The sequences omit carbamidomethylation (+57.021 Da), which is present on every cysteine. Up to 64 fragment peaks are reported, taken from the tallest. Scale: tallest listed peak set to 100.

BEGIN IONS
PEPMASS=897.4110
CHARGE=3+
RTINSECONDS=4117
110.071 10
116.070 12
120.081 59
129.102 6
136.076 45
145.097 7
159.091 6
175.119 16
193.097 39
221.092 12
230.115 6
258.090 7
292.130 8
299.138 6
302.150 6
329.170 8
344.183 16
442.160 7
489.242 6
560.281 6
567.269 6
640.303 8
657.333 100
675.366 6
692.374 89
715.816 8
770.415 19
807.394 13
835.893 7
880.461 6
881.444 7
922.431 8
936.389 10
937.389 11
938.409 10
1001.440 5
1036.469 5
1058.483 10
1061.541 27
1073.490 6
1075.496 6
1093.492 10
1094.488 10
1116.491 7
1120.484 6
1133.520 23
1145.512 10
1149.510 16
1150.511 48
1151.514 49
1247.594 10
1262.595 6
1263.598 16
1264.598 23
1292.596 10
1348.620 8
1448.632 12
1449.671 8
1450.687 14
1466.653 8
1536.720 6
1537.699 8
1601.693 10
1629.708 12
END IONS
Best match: TAGVDEEREASFSSYYQIPAGEGAR
P(correct): 0.90
Molecular formula: C115H172N32O43; Monoisotopic mass: 2689.2256 Da; Precursor mass error: -5.4 ppm; Explained intensity: 39%; Backbone bonds with an ion: 11 of 24; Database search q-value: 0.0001; Protein: Transmembrane protein (TGME49_222400, S8GJP5); Species: Toxoplasma gondii; Neutral mass: 2689.211 Da; Residues whose order the peaks leave open: T1-G3, V4-A10, Y16-Q17, G21-A24
Annotated peaks: 175.119 y1, 489.242 y5, 560.281 y6, 657.333 y7, 329.170 y7++, 770.415 y8, 1061.541 y10, 230.115 b3, 1058.483 b10, 1145.512 b11, 1292.596 b12, 1466.653 b14, 1629.708 b15, 640.303 y7-NH3, 880.461 y9-H2O, 881.444 y9-NH3, 1448.632 b14-H2O, 145.097 a2, 120.081 imm(F), 136.076 imm(Y)

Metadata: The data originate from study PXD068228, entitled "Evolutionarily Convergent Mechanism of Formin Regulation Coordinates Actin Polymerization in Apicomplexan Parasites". Sampled organism(s): Toxoplasma gondii ME49. The protease here was trypsin. Spectra were acquired on Orbitrap Eclipse.